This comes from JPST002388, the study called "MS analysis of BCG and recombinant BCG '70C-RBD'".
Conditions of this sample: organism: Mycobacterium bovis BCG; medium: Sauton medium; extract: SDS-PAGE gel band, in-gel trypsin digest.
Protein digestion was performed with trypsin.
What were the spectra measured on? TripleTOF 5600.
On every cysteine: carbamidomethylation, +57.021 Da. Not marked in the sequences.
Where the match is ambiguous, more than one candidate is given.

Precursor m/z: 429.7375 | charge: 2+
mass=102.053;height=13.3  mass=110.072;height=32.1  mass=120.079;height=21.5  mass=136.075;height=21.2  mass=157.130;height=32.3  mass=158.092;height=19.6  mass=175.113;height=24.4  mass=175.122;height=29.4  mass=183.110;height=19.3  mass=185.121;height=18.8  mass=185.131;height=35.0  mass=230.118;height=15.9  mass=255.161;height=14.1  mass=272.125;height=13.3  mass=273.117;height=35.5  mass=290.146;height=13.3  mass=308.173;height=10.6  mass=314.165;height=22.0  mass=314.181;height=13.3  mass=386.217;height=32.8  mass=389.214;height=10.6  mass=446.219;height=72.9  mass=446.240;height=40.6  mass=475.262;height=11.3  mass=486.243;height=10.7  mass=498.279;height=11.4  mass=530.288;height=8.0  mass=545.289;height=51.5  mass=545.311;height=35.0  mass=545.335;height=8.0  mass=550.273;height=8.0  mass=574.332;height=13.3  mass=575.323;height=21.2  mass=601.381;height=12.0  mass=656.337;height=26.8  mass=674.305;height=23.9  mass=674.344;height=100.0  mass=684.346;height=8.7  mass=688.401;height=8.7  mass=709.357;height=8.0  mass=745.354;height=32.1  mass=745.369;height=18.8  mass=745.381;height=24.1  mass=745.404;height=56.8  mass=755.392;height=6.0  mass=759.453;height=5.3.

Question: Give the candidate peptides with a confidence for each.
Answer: LAEVGVDR
Reliability: 99%

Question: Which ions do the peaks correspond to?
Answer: imm(E) (102.053); a2+ (157.130); y1-NH3+ (158.092); y1+ (175.122); b2+ (185.131); y2-H2O+ (272.125); y2-NH3+ (273.117); y2+ (290.146); b3+ (314.165); y3+ (389.214); y4+ (446.240); y5+ (545.311); y6-H2O+ (656.337); y6+ (674.344); b7+ (684.346); y7+ (745.381)

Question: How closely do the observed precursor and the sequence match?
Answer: The m/z should be 429.7376 in theory, so the error is -0.3 ppm.